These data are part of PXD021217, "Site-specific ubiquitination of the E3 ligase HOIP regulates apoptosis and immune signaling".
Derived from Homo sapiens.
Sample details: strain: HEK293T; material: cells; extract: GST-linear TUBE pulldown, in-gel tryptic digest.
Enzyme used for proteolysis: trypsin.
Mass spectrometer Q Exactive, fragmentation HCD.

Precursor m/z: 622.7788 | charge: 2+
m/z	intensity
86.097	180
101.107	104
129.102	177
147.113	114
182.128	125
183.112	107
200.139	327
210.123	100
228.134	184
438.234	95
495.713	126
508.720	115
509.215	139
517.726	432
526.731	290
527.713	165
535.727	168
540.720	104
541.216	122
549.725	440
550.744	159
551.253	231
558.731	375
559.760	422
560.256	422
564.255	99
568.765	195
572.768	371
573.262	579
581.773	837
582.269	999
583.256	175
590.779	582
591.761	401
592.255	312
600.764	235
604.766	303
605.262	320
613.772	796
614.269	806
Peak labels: no ion series assigned
Candidates, best first: unassigned